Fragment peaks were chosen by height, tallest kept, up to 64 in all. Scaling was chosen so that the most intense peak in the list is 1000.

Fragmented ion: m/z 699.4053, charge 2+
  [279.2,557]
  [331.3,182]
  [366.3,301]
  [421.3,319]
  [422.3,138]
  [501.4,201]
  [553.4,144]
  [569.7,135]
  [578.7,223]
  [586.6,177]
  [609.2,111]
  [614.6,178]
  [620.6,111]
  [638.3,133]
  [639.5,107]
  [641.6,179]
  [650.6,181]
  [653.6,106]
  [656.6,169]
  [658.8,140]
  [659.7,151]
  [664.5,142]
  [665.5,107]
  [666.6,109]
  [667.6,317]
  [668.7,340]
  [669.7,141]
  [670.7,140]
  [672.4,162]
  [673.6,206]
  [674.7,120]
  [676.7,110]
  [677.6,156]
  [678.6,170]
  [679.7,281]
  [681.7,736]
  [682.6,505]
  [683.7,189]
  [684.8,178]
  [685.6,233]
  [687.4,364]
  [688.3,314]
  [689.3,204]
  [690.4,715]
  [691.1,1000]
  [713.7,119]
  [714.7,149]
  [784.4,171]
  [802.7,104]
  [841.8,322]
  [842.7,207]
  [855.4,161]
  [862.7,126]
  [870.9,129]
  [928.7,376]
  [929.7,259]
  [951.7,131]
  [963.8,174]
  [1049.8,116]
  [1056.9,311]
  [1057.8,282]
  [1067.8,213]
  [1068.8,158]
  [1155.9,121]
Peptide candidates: {"ELVQSGAVIAVSPK": "near certain, 99%"}
Mods: none | Chemical formula: C62H108N16O20 | Error: +2.5 ppm | Intensity explained: 35% | Backbone bonds with an ion: 7 of 13 | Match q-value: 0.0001 | Observed mass: 1396.796 Da
Assignments:
- 331.3: y3
- 421.3: y9++
- 501.4: y5
- 578.7: y12++
- 586.6: a6
- 614.6: y6 or b6
- 667.6: b7-H2O
- 685.6: b7
- 690.4: precursor-H2O++
- 713.7: y7
- 784.4: b8 or y8
- 841.8: y9
- 842.7: y9 M+1
- 928.7: y10
- 929.7: y10 M+1
- 951.7: b10-NH3
- 1049.8: b11-H2O
- 1056.9: y11
- 1067.8: b11
- 1068.8: b11 M+1
- 1155.9: y12

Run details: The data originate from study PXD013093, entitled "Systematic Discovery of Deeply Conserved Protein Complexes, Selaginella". Organism: Selaginella moellendorffii. Conditions of this sample: run type: fraction series; material: green tissue; extract: native protein extract, size exclusion chromatography; fraction: SEC fraction 20. The enzyme used for digestion was trypsin. Instrument used: Orbitrap Fusion Lumos. Fragment m/z values are accurate only to about 0.5.